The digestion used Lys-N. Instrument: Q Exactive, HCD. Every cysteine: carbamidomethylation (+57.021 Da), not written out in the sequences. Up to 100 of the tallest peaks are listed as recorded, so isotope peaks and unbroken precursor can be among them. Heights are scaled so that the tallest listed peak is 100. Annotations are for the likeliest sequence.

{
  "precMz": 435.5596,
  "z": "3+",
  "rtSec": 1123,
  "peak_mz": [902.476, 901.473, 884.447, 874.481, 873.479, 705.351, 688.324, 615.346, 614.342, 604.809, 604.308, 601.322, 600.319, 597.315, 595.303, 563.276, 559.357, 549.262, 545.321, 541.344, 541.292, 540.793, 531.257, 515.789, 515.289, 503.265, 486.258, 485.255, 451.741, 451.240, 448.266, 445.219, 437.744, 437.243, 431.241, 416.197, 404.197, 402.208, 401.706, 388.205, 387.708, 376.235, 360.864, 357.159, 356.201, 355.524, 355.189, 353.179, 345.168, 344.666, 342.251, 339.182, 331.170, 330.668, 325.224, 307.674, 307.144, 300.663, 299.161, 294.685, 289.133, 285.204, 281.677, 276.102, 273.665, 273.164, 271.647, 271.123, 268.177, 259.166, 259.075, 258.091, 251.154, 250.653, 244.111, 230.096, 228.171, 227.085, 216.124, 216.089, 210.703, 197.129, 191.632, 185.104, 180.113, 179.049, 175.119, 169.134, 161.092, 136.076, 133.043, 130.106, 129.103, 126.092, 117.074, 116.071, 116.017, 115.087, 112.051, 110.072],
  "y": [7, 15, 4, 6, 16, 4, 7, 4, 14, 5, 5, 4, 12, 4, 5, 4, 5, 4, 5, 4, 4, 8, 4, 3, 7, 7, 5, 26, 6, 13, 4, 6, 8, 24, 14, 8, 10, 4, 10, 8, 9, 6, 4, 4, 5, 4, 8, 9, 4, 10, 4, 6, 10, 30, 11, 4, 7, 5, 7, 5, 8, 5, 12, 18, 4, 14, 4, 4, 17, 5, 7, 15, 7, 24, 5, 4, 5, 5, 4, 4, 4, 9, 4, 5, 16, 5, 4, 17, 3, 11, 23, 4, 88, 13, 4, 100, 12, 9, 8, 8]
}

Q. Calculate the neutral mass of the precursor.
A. 1303.657 Da, where the mass equals 3 times (m/z − 1.00728).

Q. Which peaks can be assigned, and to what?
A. 116.071: y1 +P, 276.102: y2 +C, 404.197: y3 +K, 503.265: y4 +V, 600.319: y5 +P, 300.663: y5++, 285.204: b2 +KR, 448.266: b3 +Y, 545.321: b4 +P, 273.164: b4++, 705.351: b5 +C, 353.179: b5++, 401.706: b6++ +P, 901.473: b7 +V, 451.240: b7++, 515.289: b8++ +K, 595.303: b9++ +C, 258.091: y2-H2O, 485.255: y4-H2O, 268.177: b2-NH3, 431.241: b3-NH3, 216.124: b3-NH3++, 688.324: b5-NH3, 344.666: b5-NH3++, 884.447: b7-NH3, 873.479: a7, 325.224: internal PVK, 357.159: internal CPV, 388.205: internal VKC, 133.043: imm. C(cam), 136.076: imm. Y, 117.074: y1 M+1, 273.665: b4++ M+1, 345.168: b5-NH3++ M+1, 402.208: b6++ M+1, 451.741: b7++ M+1, 486.258: y4-H2O M+1, 515.789: b8++ M+1, 601.322: y5 M+1, 874.481: a7 M+1, 902.476: b7 M+1

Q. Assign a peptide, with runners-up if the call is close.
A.
1. KRYPCPVKCP (confidence 0.99)

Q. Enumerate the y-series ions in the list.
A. y1, y2, y3, y4 and y5.

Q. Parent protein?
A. VWFA domain-containing protein (A0A1I8JFZ9), residues 911 to 920; number of other genes with the same peptide: 12.

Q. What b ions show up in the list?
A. b2, b3, b4, b5, b6, b7, b8 and b9.

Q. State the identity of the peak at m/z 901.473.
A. m/z 901.473 corresponds to b7, i.e. the first 7 residues (KRYPCPV), charge 1+.